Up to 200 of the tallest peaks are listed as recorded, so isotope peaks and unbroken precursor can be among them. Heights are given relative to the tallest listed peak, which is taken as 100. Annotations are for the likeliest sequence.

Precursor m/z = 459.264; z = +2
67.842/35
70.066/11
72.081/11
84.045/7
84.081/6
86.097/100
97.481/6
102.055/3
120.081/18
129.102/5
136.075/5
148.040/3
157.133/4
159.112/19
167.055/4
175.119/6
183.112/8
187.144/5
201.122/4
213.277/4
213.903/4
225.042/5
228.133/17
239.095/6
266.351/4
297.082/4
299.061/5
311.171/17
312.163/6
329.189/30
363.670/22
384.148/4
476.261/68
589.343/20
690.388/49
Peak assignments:
- 175.119: y1
- 329.189: y3
- 476.261: y4
- 690.388: y6
- 228.133: b2
- 589.343: b5
- 312.163: y3-NH3
- 311.171: b3-H2O
- 70.066: P immonium
- 86.097: L/I immonium
- 120.081: F immonium
Assignment: LNTIFPGR, highly likely, 95%
Modifications: none
Monoisotopic mass: 916.5131 Da
Explained intensity: 65%
Cleavages seen: 4 of 7
Neutral mass: 916.513 Da
Order not fixed by the main ion series: L1-N2, T3-I4, P6-G7

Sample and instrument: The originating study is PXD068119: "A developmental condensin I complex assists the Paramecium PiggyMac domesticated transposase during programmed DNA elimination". Organism of origin: Paramecium tetraurelia. Proximity-labelled proteins separated in gel; plugs destained, reduced (DTT), alkylated (IAA), trypsin digested, ZipTip desalted; nano-LC C18 98-min gradient on Q Exactive Plus, positive mode, Top20 HCD DDA. enzyme=trypsin.